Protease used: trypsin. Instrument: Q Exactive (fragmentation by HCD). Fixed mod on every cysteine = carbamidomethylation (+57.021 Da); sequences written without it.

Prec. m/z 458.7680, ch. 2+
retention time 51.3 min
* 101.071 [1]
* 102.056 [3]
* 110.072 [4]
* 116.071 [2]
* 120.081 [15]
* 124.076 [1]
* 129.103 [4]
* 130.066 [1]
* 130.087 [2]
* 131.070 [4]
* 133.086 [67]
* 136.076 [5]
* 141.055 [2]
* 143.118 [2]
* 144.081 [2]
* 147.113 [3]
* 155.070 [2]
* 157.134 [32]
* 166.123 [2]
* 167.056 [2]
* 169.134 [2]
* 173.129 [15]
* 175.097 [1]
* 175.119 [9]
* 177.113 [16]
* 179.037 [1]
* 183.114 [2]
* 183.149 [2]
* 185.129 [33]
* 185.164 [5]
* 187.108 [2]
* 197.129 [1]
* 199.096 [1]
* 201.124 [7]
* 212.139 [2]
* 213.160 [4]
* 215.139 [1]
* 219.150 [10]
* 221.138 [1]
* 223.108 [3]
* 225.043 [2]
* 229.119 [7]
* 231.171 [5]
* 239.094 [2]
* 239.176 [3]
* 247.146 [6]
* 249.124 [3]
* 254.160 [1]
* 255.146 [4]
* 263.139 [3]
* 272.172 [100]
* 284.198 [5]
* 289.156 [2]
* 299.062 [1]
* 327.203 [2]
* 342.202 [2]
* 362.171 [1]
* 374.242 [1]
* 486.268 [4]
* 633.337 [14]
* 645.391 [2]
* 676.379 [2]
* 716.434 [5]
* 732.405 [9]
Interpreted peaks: {"120.081": "immonium F", "157.134": "a2", "175.119": "y1", "185.129": "b2", "185.164": "internal LV-CO", "213.160": "internal LV", "219.150": "internal VF-CO", "247.146": "internal VF", "254.160": "y2-H2O", "255.146": "y2-NH3", "272.172": "y2", "284.198": "b3", "362.171": "internal FVD", "486.268": "y4", "633.337": "y5", "732.405": "y6"}
Proposed sequence: ALVFVDPR
Estimated probability: 0.98
Mods: none | Monoisotopic mass: 915.5178 Da | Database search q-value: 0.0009